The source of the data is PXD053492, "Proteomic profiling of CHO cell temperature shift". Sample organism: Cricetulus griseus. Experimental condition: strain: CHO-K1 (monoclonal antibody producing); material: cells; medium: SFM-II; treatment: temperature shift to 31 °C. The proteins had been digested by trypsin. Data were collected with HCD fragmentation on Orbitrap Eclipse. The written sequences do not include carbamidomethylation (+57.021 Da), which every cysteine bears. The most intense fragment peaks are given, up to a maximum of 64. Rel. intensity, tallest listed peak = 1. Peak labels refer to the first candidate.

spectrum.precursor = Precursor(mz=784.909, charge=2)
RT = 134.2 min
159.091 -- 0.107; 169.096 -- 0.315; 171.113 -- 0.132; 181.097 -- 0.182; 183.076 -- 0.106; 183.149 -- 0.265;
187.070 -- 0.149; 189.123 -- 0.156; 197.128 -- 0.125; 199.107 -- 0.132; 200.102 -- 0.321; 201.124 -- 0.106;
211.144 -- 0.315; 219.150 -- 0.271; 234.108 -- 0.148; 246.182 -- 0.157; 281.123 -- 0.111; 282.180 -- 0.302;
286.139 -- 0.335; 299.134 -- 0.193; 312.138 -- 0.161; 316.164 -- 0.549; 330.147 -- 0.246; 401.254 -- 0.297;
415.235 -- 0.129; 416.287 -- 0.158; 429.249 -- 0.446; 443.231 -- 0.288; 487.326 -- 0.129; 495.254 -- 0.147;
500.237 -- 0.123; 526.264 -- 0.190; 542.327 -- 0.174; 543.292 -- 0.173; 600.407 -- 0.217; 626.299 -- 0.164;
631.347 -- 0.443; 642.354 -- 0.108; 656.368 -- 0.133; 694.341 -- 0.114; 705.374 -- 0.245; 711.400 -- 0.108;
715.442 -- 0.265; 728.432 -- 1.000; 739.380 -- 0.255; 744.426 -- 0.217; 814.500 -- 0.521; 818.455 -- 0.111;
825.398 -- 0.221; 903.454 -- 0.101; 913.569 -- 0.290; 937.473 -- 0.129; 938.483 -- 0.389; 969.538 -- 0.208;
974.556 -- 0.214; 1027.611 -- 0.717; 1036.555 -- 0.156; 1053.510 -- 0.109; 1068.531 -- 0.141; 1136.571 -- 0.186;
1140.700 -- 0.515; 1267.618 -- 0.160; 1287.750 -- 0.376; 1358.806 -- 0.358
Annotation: 171.113 (y(2)-H2O), 183.076 (b(2)-NH3), 189.123 (y(2)), 200.102 (b(2)), 415.235 (y(4)-H2O), 631.347 (y(6)), 694.341 (b(7)), 744.426 (y(7)), 825.398 (b(8)), 938.483 (b(9)), 974.556 (y(9)), 1136.571 (b(11)), 1267.618 (b(12))
Putative peptide: AQPSNPVMLPTMIGL (near certain, 99%)
Modifications: none
Monoisotopic mass: 1567.8102 Da
Explained intensity: 18%
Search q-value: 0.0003
Species: Cricetulus griseus
Precursor neutral mass: 1567.803 Da
Termini: one end was not made by the enzyme